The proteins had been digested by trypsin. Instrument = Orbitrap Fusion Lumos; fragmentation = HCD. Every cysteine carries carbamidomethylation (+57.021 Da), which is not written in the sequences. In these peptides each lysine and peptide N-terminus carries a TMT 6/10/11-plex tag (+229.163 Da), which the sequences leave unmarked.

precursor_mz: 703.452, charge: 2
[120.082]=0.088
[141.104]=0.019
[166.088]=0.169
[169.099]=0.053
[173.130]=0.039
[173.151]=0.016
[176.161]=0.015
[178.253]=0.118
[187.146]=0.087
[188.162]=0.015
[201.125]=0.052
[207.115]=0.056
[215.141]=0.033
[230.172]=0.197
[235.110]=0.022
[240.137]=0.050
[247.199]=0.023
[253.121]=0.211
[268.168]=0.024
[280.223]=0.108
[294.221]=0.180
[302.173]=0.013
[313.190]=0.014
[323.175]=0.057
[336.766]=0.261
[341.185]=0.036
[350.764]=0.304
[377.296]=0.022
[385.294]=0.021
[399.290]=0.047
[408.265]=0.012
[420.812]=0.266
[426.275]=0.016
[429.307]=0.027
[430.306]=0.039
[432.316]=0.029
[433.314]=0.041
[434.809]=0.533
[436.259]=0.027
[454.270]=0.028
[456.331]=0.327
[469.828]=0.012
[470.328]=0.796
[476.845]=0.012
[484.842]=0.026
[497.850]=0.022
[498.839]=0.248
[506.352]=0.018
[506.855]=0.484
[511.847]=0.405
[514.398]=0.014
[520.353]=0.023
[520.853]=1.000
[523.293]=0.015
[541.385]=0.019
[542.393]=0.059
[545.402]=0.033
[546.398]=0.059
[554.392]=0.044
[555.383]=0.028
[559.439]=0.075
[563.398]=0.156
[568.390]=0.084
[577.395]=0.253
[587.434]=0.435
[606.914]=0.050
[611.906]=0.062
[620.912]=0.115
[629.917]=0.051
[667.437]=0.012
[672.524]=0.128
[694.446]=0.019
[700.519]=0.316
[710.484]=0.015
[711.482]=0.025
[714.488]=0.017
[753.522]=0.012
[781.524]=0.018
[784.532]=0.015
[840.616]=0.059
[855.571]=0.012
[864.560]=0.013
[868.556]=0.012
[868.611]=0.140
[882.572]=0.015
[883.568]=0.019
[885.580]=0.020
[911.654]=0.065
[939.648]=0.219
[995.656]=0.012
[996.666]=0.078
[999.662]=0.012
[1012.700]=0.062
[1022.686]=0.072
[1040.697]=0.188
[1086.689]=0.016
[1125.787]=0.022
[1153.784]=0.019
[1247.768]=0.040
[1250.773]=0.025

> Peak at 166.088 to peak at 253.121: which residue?
The peaks are 87.033 apart, matching serine (S) with residue mass 87.032.

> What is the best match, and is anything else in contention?
KIPAATLSF
Probability: 99%

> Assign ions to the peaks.
520.853 = b6++, 470.328 = b5++, 434.809 = b4++, 587.434 = b1, 511.847 = b6-H2O++, 700.519 = b2, 577.395 = b7++, 939.648 = b5, 253.121 = y2, 230.172 = cleaved tag, 1040.697 = b6, 166.088 = y1, 868.611 = b4, 672.524 = a2, 620.912 = b8++, 120.082 = imm. F, 187.146 = int. TL-CO, 568.390 = b7-H2O++, 559.439 = a1, 1022.686 = b6-H2O, 911.654 = a5, 611.906 = b8-H2O++, 1012.700 = a6, 840.616 = a4, 169.099 = int. PA, 201.125 = int. LS, 240.137 = int. PAA, 173.130 = int. LS-CO, 341.185 = int. PAAT, 215.141 = int. TL, 454.270 = int. PAATL, 1125.787 = a7, 235.110 = y2-H2O, 141.104 = int. PA-CO, 694.446 = p-H2O++, 1153.784 = b7, 302.173 = int. TLS

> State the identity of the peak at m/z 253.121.
Ion: y2. m/z: 253.121. Corresponds to the last 2 residues (SF), charge 1+.